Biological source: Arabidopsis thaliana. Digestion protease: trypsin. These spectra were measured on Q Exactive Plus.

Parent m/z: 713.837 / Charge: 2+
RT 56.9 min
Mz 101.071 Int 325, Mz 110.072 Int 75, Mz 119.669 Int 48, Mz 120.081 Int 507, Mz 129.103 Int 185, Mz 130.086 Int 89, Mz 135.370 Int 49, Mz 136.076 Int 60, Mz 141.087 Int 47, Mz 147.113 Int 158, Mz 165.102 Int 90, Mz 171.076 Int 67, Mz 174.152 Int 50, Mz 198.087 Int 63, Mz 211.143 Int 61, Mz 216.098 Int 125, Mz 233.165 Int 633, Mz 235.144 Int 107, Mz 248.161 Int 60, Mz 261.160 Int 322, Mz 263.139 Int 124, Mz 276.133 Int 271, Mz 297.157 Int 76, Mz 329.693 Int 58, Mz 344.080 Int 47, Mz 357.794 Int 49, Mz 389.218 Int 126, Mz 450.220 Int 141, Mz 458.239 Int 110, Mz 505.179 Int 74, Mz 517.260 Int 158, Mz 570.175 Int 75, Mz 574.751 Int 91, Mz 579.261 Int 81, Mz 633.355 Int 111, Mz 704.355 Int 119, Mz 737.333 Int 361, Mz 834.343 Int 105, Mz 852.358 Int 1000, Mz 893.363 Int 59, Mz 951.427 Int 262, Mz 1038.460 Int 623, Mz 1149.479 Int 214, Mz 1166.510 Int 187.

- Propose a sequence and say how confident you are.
  IFQSVN[+0.9840]GTESSEK
Est. probability: 99%

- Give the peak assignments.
  imm(Q) at 101.071, imm(F) at 120.081, y1-H2O at 129.103, y1-NH3 at 130.086, y1 at 147.113, internal QS-H2O at 198.087, internal QS at 216.098, a2 at 233.165, b2 at 261.160, internal FQ at 276.133, b3 at 389.218, y4 at 450.220, b4-H2O at 458.239, y5 at 579.261, y7 at 737.333, y8-H2O at 834.343, y8 at 852.358, y9 at 951.427, y10 at 1038.460, y11 at 1166.510

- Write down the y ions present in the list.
  y1, y4, y5, y7, y8, y9, y10 and y11.

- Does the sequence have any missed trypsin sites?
  No, none.

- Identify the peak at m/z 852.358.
  m/z 852.358 is y8: the last 8 residues (NGTESSEK), charge 1+.

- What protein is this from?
  Tubulin-folding cofactor E (TFCE, Q8GRL7), residues 301 to 313; number of other genes with the same peptide: 1.